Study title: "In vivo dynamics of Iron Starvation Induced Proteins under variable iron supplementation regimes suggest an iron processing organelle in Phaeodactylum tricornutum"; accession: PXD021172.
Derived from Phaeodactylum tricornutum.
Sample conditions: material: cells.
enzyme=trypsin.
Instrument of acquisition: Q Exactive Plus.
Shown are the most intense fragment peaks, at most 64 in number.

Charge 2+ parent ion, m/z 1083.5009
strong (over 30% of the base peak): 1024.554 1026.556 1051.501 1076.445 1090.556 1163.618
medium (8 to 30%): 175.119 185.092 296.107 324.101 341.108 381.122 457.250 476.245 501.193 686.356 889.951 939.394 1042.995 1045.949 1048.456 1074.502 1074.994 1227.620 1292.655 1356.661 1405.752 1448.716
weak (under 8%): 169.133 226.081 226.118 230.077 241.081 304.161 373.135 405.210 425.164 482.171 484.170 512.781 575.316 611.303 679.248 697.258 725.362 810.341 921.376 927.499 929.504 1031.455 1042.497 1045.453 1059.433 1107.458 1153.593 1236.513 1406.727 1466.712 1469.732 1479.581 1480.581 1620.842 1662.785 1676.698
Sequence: C[Carbamidomethyl]YGTSQIEHPGTLM[Oxidation]VATER
Confidence in the match: almost certain
Runners-up: none
PTMs: carbamidomethylation on C1 and oxidation on M14
Elemental formula: C90H144N26O32S2
Error: -0.4 ppm
From protein: sulfate adenylyltransferase (PHATRDRAFT_42282, B7GA44)
Protein positions: 128-146
Precursor neutral mass: 2164.987 Da
Residues the ladder does not order: C1-Y2, S5-Q6, P10-M14
Fragment ions:
- 175.119: y1
- 296.107: a2
- 304.161: y2
- 324.101: b2
- 381.122: b3
- 405.210: y3
- 476.245: y4
- 482.171: b4
- 575.316: y5
- 679.248: b6-H2O
- 697.258: b6
- 810.341: b7
- 921.376: b8-H2O
- 929.504: y9-CH4SO
- 939.394: b8
- 1026.556: y10-CH4SO
- 1048.456: a9
- 1051.501: precursor-CH4SO²⁺
- 1059.433: b9-NH3
- 1074.502: precursor-H2O²⁺
- 1074.994: precursor-NH3²⁺
- 1076.445: b9
- 1090.556: y10
- 1163.618: y11-CH4SO
- 1227.620: y11
- 1292.655: y12-CH4SO
- 1356.661: y12
- 1469.732: y13
- 1620.842: y15-CH4SO